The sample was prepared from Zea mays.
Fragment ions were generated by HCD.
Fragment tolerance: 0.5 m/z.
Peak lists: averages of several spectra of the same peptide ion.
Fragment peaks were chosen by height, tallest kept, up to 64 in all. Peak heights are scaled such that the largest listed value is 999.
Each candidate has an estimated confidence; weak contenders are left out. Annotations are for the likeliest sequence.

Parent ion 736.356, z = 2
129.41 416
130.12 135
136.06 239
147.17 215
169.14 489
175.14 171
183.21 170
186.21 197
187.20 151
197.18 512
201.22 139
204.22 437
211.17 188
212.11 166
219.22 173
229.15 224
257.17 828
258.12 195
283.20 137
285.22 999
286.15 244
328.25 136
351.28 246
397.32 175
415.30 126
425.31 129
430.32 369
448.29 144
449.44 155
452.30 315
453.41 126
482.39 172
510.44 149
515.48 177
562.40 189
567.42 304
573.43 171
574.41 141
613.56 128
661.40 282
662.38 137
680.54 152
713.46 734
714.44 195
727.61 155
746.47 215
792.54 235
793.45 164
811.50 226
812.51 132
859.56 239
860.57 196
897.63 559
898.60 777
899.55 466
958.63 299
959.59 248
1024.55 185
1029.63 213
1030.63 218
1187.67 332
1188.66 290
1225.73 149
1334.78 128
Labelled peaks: 130.12: y1-NH3, 136.06: Y immonium, 147.17: y1, 186.21: y2-H2O, 204.22: y2, 257.17: a2, 285.22: b2, 351.28: y3, 430.32: b3-H2O, 448.29: b3, 452.30: y4, 453.41: y4 M+1, 562.40: b4, 567.42: y5, 661.40: b5, 680.54: y6, 727.61: prec-H2O++, 792.54: b6, 811.50: y7, 812.51: y7 M+1, 1024.55: y9, 1187.67: y10, 1188.66: y10 M+1, 1334.78: y11
Peptide call: HFYNVMIDTFGK 99%
Mods: none
Molecular formula: C69H98N16O18S
Residues the ladder does not order: none